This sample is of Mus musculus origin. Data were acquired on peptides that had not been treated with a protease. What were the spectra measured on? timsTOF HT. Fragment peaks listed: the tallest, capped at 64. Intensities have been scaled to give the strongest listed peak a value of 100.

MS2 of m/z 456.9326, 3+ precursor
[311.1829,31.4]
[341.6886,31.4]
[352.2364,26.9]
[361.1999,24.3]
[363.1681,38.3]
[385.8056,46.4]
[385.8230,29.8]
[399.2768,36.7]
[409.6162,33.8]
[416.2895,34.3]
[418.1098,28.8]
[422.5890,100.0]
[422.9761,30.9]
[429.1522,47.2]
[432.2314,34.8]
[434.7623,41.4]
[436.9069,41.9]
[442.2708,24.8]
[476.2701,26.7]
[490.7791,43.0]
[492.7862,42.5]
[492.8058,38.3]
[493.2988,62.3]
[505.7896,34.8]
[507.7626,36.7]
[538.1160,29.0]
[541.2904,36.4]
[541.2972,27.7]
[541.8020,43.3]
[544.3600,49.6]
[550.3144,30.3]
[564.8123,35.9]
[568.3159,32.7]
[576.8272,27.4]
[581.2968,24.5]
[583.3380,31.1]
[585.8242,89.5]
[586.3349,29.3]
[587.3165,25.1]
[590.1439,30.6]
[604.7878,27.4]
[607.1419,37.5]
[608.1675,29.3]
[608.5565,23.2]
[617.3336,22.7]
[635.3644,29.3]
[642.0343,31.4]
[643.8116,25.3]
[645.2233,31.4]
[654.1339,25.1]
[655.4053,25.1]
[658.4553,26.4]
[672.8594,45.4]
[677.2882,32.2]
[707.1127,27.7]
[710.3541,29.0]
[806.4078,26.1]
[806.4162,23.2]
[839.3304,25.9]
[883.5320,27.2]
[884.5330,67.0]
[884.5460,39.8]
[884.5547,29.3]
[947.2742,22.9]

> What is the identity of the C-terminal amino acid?
Lysine [K].

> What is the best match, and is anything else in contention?
VVADTPELQRIK (confidence 99%)

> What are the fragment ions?
- 399.2768: y3-NH3
- 442.2708: y7(2+)
- 492.7862: y8(2+)
- 541.2972: y9-H2O(2+)
- 541.8020: y9-NH3(2+)
- 544.3600: y4
- 550.3144: y9(2+)
- 576.8272: y10-H2O(2+)
- 585.8242: y10(2+)
- 635.3644: y11(2+)
- 883.5320: y7

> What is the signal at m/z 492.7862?
The signal at m/z 492.7862 is annotated y8(2+): the last 8 residues (TPELQRIK), charge 2+.

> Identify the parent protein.
LIM and SH3 domain protein 1 (Lasp1, Q61792), residues 100 to 111.

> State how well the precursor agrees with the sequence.
m/z (calc) = 456.9330; error = -0.9 ppm.

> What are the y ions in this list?
y4, y7, y8, y9, y10 and y11.